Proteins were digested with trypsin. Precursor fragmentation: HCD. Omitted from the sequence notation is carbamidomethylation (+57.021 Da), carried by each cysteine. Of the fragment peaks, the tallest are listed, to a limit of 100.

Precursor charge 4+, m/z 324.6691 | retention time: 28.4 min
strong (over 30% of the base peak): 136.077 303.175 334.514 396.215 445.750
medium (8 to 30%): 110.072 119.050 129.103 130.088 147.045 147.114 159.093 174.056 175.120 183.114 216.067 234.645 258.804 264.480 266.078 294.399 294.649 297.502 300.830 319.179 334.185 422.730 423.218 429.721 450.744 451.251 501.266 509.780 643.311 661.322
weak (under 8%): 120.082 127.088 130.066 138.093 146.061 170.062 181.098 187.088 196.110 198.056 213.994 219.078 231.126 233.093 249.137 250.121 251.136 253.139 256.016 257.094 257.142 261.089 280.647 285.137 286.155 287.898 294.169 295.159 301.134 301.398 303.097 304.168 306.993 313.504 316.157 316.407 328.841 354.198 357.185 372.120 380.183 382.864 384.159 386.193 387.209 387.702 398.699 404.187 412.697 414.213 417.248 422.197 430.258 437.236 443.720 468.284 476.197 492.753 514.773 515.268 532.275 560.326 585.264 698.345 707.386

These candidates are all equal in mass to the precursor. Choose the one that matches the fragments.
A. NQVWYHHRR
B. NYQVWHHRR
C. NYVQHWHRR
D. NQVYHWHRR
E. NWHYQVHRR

B, sequence NYQVWHHRR.

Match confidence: 99%
Assigned peaks: 396.215 [y5(2+)] | 303.175 [y4(2+)] | 136.077 [imm Y] | 445.750 [y6(2+)] | 175.120 [y1] | 501.266 [y7-NH3(2+)] | 234.645 [y3(2+)] | 264.480 [y5(3+)] | 110.072 [imm H] | 159.093 [imm W] | 297.502 [y6(3+)] | 509.780 [y7(2+)] | 451.251 [y3-NH3] | 423.218 [int. VWH] | 261.089 [b2-NH3] | 250.121 [a2] | 387.702 [y5-NH3(2+)] | 437.236 [y6-NH3(2+)] | 468.284 [y3]